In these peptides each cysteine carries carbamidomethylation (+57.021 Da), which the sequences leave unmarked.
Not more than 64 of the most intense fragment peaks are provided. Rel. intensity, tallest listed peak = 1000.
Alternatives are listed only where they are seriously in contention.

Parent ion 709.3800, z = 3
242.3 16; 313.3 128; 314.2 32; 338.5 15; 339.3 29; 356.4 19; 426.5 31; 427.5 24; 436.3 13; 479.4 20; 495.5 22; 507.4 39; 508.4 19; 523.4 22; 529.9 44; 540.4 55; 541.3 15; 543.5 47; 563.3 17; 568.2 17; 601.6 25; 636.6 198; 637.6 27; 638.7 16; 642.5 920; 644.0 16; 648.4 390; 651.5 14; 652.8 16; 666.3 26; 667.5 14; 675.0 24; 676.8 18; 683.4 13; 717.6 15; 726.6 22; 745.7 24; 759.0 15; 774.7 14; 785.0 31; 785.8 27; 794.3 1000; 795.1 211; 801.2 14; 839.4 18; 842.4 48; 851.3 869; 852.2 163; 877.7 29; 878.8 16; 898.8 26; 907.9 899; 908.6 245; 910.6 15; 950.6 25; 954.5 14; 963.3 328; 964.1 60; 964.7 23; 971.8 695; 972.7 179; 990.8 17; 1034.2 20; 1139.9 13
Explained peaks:
313.3 b3+
426.5 b4+
523.4 b5-NH3+
540.4 b5+
541.3 b5+ isotope
543.5 y10++
636.6 y12++
648.4 y18+++
745.7 y14++
794.3 y15++
851.3 y16++
877.7 y8+
878.8 y8+ isotope
907.9 y17++
908.6 b9-H2O+
971.8 y18++
Possible sequences:
* AIQINPAFADAHSNLASIHK(+8) - confident
PTMs: a heavy SILAC label on K20; Calculated monoisotopic mass: 2125.1160 Da; Share of listed intensity explained: 63%; Bonds covered: 8 of 19; Protein match: UDP-N-acetylglucosamine--peptide N-acetylglucosaminyltransferase 110 kDa subunit (Ogt, Q8CGY8); Location: 421-440; Protein's organism: Mus musculus; Precursor neutral mass: 2125.118 Da

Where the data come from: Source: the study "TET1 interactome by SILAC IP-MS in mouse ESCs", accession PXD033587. Sampled organism(s): Mus musculus. Digestion was done with trypsin. Fragmentation was carried out by CID, with LTQ Orbitrap Velos as the instrument. Fragment m/z values are accurate only to about 0.5.